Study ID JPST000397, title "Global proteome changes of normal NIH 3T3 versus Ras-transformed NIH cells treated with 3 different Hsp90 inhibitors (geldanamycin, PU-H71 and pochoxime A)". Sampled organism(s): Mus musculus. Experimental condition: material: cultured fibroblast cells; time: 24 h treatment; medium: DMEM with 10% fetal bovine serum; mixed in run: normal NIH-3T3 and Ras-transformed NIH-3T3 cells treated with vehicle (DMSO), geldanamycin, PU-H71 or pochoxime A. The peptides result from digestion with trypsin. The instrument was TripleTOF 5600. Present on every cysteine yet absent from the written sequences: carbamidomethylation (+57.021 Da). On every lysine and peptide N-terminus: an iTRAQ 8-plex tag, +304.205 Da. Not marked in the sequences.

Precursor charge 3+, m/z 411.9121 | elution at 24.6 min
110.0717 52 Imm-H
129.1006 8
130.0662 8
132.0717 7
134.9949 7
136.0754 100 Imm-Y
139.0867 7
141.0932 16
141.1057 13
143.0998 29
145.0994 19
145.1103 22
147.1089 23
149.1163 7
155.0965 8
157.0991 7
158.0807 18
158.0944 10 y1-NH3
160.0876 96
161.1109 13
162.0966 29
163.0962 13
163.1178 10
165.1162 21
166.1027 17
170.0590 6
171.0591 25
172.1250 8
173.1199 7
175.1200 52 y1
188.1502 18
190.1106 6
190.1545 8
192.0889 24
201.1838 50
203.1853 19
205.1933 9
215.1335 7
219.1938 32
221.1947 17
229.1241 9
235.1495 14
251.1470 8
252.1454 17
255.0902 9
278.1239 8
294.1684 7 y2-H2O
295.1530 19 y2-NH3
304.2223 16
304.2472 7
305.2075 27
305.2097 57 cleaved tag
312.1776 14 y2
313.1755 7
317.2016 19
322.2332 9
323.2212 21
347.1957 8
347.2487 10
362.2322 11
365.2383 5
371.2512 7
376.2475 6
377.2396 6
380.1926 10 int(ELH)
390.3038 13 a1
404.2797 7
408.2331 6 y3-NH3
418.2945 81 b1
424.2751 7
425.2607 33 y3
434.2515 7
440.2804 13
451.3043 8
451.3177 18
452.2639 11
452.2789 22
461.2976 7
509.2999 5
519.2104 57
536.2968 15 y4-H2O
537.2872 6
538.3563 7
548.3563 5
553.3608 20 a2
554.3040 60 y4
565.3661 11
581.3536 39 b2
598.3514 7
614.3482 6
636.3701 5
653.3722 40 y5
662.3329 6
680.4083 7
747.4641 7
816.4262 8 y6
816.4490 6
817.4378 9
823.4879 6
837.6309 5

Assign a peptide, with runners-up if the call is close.
* LYVELHR - 99%

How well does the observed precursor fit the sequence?
Using the theoretical m/z of 411.9134, one obtains an error of -3.2 ppm.

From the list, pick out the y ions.
y1, y2, y3, y4, y5 and y6.

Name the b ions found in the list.
b1 and b2.